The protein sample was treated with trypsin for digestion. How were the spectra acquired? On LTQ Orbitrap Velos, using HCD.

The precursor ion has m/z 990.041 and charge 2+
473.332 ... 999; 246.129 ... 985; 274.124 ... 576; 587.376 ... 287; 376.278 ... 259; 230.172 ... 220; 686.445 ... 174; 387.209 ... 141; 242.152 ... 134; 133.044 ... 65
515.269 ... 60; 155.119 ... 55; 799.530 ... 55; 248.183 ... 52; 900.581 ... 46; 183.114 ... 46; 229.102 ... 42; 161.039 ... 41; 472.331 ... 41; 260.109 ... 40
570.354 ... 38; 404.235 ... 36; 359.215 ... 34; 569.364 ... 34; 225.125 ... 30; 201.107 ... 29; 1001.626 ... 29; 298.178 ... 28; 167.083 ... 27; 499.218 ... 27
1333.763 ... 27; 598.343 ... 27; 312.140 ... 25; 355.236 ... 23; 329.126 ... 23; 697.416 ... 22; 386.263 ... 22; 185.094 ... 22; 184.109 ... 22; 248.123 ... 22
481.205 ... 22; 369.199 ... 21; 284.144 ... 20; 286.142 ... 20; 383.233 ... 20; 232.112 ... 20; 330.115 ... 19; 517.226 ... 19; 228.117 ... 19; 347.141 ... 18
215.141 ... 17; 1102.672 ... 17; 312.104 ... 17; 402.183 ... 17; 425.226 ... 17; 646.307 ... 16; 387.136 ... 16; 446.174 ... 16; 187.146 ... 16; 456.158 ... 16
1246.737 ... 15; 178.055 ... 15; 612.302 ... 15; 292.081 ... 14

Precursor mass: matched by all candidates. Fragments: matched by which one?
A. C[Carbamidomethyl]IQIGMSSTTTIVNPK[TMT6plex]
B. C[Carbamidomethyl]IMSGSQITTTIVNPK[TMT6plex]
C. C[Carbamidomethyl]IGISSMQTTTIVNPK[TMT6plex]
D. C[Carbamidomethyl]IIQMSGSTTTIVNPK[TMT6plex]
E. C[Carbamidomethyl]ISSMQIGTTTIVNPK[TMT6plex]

Result: D, C[Carbamidomethyl]IIQMSGSTTTIVNPK[TMT6plex]. Totals of matched b and y ions: 11 for A, 9 for B, 9 for C, 14 for D and 9 for E.

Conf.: 0.99
Annotation: y_1 376.28 | y_2 473.33 | y_3 587.38 | y_4 686.45 | y_5 799.53 | y_6 900.58 | y_7 1001.63 | y_8 1102.67 | y_10 1246.74 | y_11 1333.76 | b_2 274.12 | b_3 387.21 | b_4 515.27 | b_5 646.31 | y_3-18 569.36 | y_3-17 570.35 | b_3-18 369.20 | a_1 133.04 | a_2 246.13 | a_3 359.22 | internal TI-28 187.15 | internal TI 215.14 | internal QM-28 232.11 | internal IQ 242.15 | internal QM 260.11 | internal QMS 347.14 | internal IIQ 355.24 | tag ion 230.17